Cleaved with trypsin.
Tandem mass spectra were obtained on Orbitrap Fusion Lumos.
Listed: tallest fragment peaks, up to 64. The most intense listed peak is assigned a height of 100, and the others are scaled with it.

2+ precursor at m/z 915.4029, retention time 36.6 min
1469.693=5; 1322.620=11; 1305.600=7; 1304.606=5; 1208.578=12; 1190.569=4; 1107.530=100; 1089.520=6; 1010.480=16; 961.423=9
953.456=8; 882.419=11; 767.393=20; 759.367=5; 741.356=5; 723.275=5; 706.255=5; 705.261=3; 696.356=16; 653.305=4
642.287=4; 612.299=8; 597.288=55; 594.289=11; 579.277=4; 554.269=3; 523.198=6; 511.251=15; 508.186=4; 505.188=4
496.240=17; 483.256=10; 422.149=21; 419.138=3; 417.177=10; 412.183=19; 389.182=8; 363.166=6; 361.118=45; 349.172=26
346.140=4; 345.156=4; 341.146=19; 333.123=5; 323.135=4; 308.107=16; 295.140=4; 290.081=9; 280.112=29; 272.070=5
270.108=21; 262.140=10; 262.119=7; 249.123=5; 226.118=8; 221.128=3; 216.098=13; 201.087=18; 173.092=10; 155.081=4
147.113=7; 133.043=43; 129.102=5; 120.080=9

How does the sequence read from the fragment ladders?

For the precursor at m/z 915.4029 in charge state 2+, the neutral mass is 1828.791 Da.

y series, C-terminal residue first, counted from water plus a proton (19.018):
y1 147.113: +128.095 = K
y2 262.140: +115.027 = D
y3 349.172: +87.032 = S
y4 496.240: +147.068 = F
y5 597.288: +101.048 = T
y6 696.356: +99.068 = V
y7 767.393: +71.037 = A
y8 882.419: +115.026 = D
y9 953.456: +71.037 = A
y10 1010.480: +57.024 = G
y11 1107.530: +97.050 = P
y12 1208.578: +101.048 = T
y13 1322.620: +114.042 = N
y14 1469.693: +147.073 = F
Subtracting the last y ion from MH+: 360.11 = an unread stretch

b-ion series, N-terminus onward, starting at 1.007 (a proton):
b2 201.087: +200.080 = possibly A + E
b3 361.118: +160.031 = C(+57.02)
b4 508.186: +147.068 = F
b6 723.275: +215.089 = possibly N + T, or Q + S

What the steps support is <200.080>C(cam)FNTPGADAVTFSDK; they leave the rest open.

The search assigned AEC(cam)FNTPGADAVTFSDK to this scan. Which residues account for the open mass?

Gap 200.080 -> AE (200.080)
Calculated mass 1828.794 Da; observed 1828.791 Da.

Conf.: confident, 99%
Interpreted peaks: [(147.113, "y1"), (262.140, "y2"), (349.172, "y3"), (496.240, "y4"), (597.288, "y5"), (696.356, "y6"), (767.393, "y7"), (882.419, "y8"), (953.456, "y9"), (1010.480, "y10"), (1107.530, "y11"), (554.269, "y11(2+)"), (1208.578, "y12"), (1322.620, "y13"), (1469.693, "y14"), (201.087, "b2"), (361.118, "b3"), (508.186, "b4"), (723.275, "b6"), (129.102, "y1-18"), (579.277, "y5-18"), (1089.520, "y11-18"), (1190.569, "y12-18"), (1304.606, "y13-18"), (1305.600, "y13-17"), (653.305, "y13-17(2+)"), (705.261, "b6-18"), (706.255, "b6-17"), (173.092, "a2"), (333.123, "a3"), (155.081, "internal-PG"), (216.098, "internal-NT"), (221.128, "internal-TF-28"), (226.118, "internal-PGA"), (249.123, "internal-TF"), (262.119, "internal-FN"), (272.070, "internal-EC(cam)-18"), (280.112, "internal-C(cam)F-28"), (290.081, "internal-EC(cam)"), (308.107, "internal-C(cam)F"), (341.146, "internal-PGAD"), (345.156, "internal-FNT-18"), (363.166, "internal-FNT"), (412.183, "internal-PGADA"), (422.149, "internal-C(cam)FN"), (511.251, "internal-PGADAV"), (523.198, "internal-C(cam)FNT"), (120.080, "imm F"), (133.043, "imm C(cam)")]